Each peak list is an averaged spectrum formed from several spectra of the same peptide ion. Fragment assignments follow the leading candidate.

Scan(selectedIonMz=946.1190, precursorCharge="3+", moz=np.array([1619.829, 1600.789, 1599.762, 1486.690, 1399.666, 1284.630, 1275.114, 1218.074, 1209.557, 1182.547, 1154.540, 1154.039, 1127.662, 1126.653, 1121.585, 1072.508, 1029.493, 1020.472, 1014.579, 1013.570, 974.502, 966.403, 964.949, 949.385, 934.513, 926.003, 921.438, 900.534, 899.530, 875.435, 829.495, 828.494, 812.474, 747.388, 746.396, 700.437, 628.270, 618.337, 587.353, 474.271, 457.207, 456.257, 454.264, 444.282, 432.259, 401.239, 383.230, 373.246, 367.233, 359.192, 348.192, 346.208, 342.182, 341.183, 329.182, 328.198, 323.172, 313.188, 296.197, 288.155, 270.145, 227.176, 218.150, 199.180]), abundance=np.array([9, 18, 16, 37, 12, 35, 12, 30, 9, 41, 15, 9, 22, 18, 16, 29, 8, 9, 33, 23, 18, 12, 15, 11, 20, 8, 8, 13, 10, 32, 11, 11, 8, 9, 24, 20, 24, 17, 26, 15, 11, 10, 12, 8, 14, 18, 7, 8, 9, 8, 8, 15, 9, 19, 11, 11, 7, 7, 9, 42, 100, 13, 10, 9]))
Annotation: {"199.180": "int. IL-CO", "227.176": "int. IL", "270.145": "b3-H2O", "288.155": "b3", "329.182": "int. QLS", "373.246": "a4", "383.230": "b4-H2O", "401.239": "b4", "432.259": "y3", "454.264": "b5-H2O", "618.337": "y4", "746.396": "y5", "747.388": "y5 isotope", "875.435": "y6", "974.502": "y7", "1020.472": "y16-H2O^2", "1029.493": "y16^2", "1121.585": "y8", "1154.540": "y18^2", "1209.557": "y20-H2O^2", "1275.114": "y21^2", "1284.630": "y9", "1399.666": "y10", "1486.690": "y11", "1599.762": "y12", "1600.789": "y12 isotope"}
Rank 1: SSILAGYSQSN[Deamidated]QLSDYFVEQWREK
Conf.: 0.85
Runners-up: SSILAGYSQ[Deamidated]SNQLSDYFVEQWREK (0.10)
Same sequence; the site is what is uncertain.
Modified residues: deamidation on N11 | Formula: C126H186N32O43 | Calculated mass: 2835.3352 Da | Explained intensity: 48% | Organism: Escherichia coli

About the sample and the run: In terms of species, the sample is from Escherichia coli. Fragmentation technique: HCD.